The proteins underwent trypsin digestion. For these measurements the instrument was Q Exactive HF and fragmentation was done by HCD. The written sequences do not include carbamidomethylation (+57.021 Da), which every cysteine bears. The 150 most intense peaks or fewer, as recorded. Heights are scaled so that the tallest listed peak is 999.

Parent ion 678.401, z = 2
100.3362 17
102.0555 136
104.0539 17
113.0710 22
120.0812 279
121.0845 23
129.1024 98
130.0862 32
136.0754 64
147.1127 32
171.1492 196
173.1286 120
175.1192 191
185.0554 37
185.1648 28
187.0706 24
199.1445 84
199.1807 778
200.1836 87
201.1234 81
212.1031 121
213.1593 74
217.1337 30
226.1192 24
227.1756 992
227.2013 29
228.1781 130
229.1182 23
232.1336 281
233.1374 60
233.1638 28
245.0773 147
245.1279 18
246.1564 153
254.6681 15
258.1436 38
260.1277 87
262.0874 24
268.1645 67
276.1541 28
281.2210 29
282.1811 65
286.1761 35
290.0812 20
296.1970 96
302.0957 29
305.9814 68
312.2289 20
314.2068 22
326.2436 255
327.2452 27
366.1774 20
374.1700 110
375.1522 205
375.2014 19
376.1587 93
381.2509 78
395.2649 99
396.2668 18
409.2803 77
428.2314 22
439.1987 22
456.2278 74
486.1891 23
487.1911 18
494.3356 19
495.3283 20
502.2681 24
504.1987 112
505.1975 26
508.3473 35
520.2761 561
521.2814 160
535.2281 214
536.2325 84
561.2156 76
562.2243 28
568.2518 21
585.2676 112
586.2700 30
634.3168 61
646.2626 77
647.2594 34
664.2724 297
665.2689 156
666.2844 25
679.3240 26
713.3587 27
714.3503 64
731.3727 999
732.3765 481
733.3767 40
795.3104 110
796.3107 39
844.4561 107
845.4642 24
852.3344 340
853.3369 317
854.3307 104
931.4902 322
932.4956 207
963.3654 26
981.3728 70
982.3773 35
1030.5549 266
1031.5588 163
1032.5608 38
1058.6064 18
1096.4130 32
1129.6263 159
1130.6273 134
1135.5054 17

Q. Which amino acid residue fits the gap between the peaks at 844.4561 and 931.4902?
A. The peaks are 87.0341 apart, matching serine (S) with residue mass 87.0320.

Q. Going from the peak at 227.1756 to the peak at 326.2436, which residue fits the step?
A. gap=99.0680; residue=valine (V); residue mass=99.0684

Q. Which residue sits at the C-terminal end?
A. K (lysine).

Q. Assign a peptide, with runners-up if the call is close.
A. ILVVSIPNPFEK (0.99)

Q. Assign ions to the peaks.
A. 102.0555 Imm-E | 120.0812 Imm-F | 121.0845 Imm-F 13C | 129.1024 y1-H2O | 130.0862 y1-NH3 | 147.1127 y1 | 171.1492 internal VV-CO | 173.1286 internal SI-CO | 185.1648 internal LV-CO | 199.1445 internal VV | 199.1807 a2 | 200.1836 a2 13C | 201.1234 internal SI | 212.1031 internal PN | 213.1593 internal LV | 217.1337 internal PF-CO | 227.1756 b2 | 228.1781 b2 13C | 245.1279 internal PF | 258.1436 y2-H2O | 268.1645 internal VVS-H2O | 276.1541 y2 | 286.1761 internal VVS | 312.2289 internal LVV | 326.2436 b3 | 327.2452 b3 13C | 374.1700 internal PFE | 494.3356 b5-H2O | 502.2681 y4-H2O | 520.2761 y4 | 521.2814 y4 13C | 585.2676 internal PNPFE | 586.2700 internal PNPFE 13C | 634.3168 y5 | 713.3587 y6-H2O | 714.3503 y6-NH3 | 731.3727 y6 | 732.3765 y6 13C | 733.3767 y6 13C2 | 844.4561 y7 | 845.4642 y7 13C | 931.4902 y8 | 932.4956 y8 13C | 1030.5549 y9 | 1031.5588 y9 13C | 1032.5608 y9 13C2 | 1129.6263 y10 | 1130.6273 y10 13C

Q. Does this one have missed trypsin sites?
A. The peptide contains none.

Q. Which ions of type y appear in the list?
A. y1, y2, y4, y5, y6, y7, y8, y9 and y10.

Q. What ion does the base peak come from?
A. m/z 731.3727 corresponds to y6, i.e. the last 6 residues (PNPFEK), charge 1+.